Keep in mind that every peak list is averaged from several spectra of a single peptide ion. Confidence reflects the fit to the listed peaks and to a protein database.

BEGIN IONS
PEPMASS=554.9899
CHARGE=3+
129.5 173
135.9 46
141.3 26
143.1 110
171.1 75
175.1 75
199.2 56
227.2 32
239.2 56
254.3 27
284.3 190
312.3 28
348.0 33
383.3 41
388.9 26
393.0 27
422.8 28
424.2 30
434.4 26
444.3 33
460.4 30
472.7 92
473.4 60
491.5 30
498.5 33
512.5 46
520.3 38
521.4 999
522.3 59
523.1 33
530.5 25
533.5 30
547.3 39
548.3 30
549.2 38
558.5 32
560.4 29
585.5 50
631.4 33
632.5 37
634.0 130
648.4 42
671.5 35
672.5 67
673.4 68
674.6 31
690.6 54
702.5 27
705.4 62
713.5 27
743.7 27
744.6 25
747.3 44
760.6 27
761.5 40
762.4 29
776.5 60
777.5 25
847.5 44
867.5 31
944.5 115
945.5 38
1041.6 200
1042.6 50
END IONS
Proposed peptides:
#1 GLLLPKPPAAGGAHAHR (secure, 99%)
Modified residues: none
Molecular formula: C75H123N25O18
Matched intensity: 59%
Bond coverage: 14 of 16
Order taken from the database: G1-L2, G12-A13
Identified fragments: y1 at 175.1, y2 at 312.3, y3 at 383.3, y4 at 520.3, y6 at 648.4, y7 at 705.4, y8 at 776.5, y8 2+ at 388.9, y9 at 847.5, y10 at 944.5, y10 2+ at 472.7, y11 at 1041.6, y11 2+ at 521.4, y12 2+ at 585.5, y13 2+ at 634.0, y14 2+ at 690.6, b2 at 171.1, b3 at 284.3, b9 2+ at 444.3, y8 M+1 at 777.5, y10 M+1 at 945.5, y11 M+1 at 1042.6

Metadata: The material is from Zea mays. Fragmentation was carried out by HCD. Fragment masses are of low resolution, good to about 0.5 m/z.